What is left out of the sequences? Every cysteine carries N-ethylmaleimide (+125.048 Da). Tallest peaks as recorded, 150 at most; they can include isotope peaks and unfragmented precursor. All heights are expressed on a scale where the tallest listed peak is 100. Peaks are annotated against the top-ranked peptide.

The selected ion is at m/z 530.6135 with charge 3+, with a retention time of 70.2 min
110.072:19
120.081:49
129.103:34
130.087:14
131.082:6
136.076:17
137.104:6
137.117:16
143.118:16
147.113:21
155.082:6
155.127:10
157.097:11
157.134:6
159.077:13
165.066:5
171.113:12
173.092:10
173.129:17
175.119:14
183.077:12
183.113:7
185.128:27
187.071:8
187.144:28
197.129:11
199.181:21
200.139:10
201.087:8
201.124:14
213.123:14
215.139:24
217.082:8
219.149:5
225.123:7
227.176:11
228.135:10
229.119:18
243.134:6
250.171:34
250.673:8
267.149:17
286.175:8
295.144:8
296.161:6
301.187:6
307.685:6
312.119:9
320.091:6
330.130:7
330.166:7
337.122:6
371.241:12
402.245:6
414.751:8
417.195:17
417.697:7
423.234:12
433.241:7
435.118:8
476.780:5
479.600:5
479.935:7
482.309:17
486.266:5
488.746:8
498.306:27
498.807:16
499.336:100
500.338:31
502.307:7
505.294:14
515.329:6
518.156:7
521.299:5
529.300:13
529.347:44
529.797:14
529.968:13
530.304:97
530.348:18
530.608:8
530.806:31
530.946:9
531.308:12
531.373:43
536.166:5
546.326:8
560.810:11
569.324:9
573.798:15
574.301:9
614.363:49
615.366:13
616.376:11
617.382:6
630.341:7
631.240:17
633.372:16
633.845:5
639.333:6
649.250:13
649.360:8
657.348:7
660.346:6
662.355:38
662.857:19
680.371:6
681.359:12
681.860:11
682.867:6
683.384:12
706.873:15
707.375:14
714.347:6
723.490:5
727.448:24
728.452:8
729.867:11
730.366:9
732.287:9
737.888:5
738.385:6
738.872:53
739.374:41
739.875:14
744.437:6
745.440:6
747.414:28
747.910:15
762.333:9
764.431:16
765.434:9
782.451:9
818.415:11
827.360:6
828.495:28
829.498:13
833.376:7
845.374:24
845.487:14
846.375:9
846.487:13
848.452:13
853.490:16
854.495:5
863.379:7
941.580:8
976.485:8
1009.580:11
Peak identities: y1-H2O at 129.103, y1-NH3 at 130.087, y1 at 147.113, a2 at 201.124, b2 at 229.119, y4²⁺ at 250.171, y4²⁺+i at 250.673, y5²⁺ at 307.685, internal-N[Deamidated]GM[Oxidation] at 320.091, internal-DTL at 330.166, y7²⁺ at 414.751, internal-N[Deamidated]GM[Oxidation]D at 435.118, y4-NH3 at 482.309, y4 at 499.336, y4+i at 500.338, p³⁺ at 530.608, p³⁺+i at 530.946, y5 at 614.363, y5+i at 615.366, b6-H2O at 631.240, b6 at 649.250, y12-CH4SO²⁺ at 649.360, y12²⁺ at 681.359, y12²⁺+i at 681.860, y13-CH4SO²⁺ at 706.873, y13-CH4SO²⁺+i at 707.375, y6 at 727.448, y6+i at 728.452, y13-H2O²⁺ at 729.867, y13-H2O²⁺+i at 730.366, y13²⁺ at 738.872, y13²⁺+i at 739.374, y13²⁺+2i at 739.875, b7 at 762.333, y7 at 828.495, y7+i at 829.498, b8-H2O at 845.374, b8-H2O+i at 846.375, b8 at 863.379, y8 at 941.580
Sequence: IN[Deamidated]GM[Oxidation]DTLTIDPVRK
Estimated probability: 99%
Alternatives: nothing close
Elemental formula: C67H116N18O24S; Mass error: +3.5 ppm; Share of listed intensity explained: 35%; Bonds covered: 8 of 13; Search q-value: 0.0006; Residues the ladder does not order: G3-T6, P11-R13

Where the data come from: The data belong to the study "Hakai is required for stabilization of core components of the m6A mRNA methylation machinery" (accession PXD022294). The sample was prepared from Drosophila melanogaster. Experimental condition: strain: S2R+; material: cells; silac mix: Hakai knockdown (heavy) vs lacZ control knockdown (light), forward. The digesting enzyme was trypsin. MS/MS on Q Exactive Plus, fragmentation by HCD.